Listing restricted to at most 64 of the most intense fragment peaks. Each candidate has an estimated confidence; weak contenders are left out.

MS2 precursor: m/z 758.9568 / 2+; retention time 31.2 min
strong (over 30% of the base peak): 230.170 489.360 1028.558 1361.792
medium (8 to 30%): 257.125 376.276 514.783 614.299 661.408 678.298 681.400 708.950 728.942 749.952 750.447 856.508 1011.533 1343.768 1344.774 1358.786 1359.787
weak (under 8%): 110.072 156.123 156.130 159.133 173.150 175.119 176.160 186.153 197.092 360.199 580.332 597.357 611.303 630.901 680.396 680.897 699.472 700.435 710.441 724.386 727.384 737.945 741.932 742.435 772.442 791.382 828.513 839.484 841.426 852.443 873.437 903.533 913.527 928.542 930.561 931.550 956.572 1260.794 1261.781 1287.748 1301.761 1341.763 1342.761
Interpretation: [TMT6plex]-RK[Succinyl]LEGDLK[TMT6plex]
Match confidence: good
Molecular formula: C61[13C]8H119N15[15N]2O20; Share of listed intensity explained: 53%; Precursor neutral mass: 1515.899 Da; Order taken from the database: R1-K2, L3-E4
Assigned peaks: 230.170 [whole tag], 376.276 [y_1], 489.360 [y_2], 514.783 [b_6++], 597.357 [b_2-NH3], 661.408 [y_4], 699.472 [a_3], 710.441 [b_3-NH3], 749.952 [p-H2O++], 750.447 [p-NH3++], 772.442 [y_5-H2O], 828.513 [a_4], 839.484 [b_4-NH3], 856.508 [b_4], 903.533 [y_6], 913.527 [b_5], 1011.533 [b_6-NH3], 1028.558 [b_6]

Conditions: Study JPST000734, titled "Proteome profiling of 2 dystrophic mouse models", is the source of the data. In terms of species, the sample is from Mus musculus. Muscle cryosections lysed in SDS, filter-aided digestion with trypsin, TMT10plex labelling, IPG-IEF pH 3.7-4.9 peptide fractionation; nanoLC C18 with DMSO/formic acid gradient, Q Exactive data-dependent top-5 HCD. Experimental condition: strain: C57BL/6 background; material: tibialis anterior muscle; health: mixed: healthy and Duchenne muscular dystrophy models; time: 16 weeks of age; multiplexed genotypes: wild type, mdx, mdx52 (3 mice each); fraction: IEF fraction 60. Digestion: trypsin. Instrument and fragmentation method: Q Exactive, HCD.